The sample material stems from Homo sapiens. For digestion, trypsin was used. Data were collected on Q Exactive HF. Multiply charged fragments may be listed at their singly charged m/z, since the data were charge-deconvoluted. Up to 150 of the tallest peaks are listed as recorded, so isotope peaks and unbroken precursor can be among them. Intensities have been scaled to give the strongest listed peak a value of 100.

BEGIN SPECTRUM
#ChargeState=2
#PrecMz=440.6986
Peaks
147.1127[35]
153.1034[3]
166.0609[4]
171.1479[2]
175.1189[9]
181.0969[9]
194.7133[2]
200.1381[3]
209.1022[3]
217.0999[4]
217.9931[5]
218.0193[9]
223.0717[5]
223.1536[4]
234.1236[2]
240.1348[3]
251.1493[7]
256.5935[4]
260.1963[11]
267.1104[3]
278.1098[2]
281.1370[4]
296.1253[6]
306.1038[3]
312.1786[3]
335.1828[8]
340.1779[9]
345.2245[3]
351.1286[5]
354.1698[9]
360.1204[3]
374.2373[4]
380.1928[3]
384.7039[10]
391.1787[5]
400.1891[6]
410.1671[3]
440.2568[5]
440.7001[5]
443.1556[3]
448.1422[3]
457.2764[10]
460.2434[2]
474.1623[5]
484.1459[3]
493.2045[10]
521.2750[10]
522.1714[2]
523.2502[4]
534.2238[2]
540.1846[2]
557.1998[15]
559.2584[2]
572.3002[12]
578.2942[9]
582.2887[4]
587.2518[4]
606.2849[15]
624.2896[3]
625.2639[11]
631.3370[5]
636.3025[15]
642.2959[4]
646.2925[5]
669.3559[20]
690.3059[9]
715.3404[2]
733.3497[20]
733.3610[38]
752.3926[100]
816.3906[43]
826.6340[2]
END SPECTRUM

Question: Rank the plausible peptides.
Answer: M[Oxidation]PDM[Oxidation]NIK (prob. 0.99)

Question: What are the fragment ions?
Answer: 147.1127 y1 | 181.0969 b2-CH4SO | 217.0999 a2 | 260.1963 y2 | 296.1253 b3-CH4SO | 360.1204 b3 | 374.2373 y3 | 440.7001 parent++ | 443.1556 b4-CH4SO | 457.2764 y4-CH4SO | 521.2750 y4 | 557.1998 b5-CH4SO | 572.3002 y5-CH4SO | 636.3025 y5 | 669.3559 y6-CH4SO | 715.3404 y6-H2O | 733.3497 y6

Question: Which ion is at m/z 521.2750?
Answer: The ion y4 gives the peak at m/z 521.2750; it corresponds to the last 4 residues (MNIK), charge 1+.

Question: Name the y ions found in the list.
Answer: y1, y2, y3, y4, y5 and y6.